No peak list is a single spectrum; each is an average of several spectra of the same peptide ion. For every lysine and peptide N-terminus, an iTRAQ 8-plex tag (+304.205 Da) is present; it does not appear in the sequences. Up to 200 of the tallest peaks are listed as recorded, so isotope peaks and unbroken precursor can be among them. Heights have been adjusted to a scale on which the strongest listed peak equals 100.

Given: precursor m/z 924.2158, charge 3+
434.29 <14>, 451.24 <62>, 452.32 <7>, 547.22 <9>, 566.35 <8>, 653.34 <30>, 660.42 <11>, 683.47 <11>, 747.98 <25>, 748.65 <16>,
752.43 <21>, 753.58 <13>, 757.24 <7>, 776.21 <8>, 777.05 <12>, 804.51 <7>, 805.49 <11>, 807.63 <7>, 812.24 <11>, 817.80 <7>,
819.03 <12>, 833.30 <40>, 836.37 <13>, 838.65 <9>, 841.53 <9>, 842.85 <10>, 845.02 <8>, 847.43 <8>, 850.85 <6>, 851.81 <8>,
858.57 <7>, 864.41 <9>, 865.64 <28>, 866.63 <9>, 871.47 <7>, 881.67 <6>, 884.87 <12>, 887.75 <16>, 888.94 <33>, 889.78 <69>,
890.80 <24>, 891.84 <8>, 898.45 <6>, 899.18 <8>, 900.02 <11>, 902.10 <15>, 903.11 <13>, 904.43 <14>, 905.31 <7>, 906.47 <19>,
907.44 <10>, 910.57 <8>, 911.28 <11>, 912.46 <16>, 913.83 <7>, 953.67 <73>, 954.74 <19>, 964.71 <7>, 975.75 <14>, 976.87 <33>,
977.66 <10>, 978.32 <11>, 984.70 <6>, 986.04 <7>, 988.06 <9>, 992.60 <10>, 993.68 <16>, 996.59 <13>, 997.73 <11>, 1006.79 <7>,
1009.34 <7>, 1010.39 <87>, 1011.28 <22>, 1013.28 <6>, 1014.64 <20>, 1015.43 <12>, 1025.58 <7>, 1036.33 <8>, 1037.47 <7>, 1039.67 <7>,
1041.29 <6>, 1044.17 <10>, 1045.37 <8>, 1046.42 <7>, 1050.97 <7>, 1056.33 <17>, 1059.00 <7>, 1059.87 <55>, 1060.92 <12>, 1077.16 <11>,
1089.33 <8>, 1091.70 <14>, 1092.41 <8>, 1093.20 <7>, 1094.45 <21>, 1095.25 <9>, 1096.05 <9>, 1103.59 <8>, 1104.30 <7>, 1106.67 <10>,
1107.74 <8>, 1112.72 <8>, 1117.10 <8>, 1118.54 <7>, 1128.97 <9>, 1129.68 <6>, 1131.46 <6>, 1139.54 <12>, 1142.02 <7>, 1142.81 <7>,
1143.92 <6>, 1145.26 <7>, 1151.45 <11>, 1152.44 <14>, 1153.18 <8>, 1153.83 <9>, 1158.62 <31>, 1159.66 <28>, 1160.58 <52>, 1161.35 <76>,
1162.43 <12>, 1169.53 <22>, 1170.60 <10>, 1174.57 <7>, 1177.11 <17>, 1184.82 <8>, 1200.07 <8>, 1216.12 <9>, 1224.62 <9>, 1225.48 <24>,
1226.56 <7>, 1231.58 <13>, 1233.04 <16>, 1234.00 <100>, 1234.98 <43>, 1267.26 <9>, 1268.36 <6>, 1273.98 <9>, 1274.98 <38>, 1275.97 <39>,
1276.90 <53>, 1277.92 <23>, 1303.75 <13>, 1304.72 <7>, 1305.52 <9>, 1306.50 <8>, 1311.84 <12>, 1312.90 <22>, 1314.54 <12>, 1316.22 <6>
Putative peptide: ELLSGEKEGLLQLVSDK, high, 99%
Modified residues: only the fixed ones; Molecular formula: C102[13C]21H212N29[15N]3O38; Monoisotopic mass: 2769.6256 Da; Intensity explained: 33%; Cleavages seen: 12 of 16; Order not shown by the fragments: S4-G5, E6-E8, G9-L10
Identified fragments: {"434.29": "b1", "451.24": "y1", "452.32": "y1 iso1", "547.22": "b2", "566.35": "y2", "653.34": "y3", "660.42": "b3", "747.98": "b8 2+", "752.43": "y4", "753.58": "y4 iso1", "804.51": "b5", "833.30": "b10 2+", "865.64": "y5", "866.63": "y5 iso1", "889.78": "b11 2+", "953.67": "b12 2+", "993.68": "y6", "1010.39": "b13 2+", "1056.33": "y14 2+", "1059.87": "b14 2+", "1106.67": "y7", "1107.74": "y7 iso1", "1112.72": "y15 2+", "1160.58": "b16 2+", "1169.53": "y16 2+", "1276.90": "y9", "1277.92": "y9 iso1"}

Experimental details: The sample derives from Arabidopsis thaliana. The technique used to fragment the peptides was CID. The fragment scans are low resolution (about ±0.5 m/z).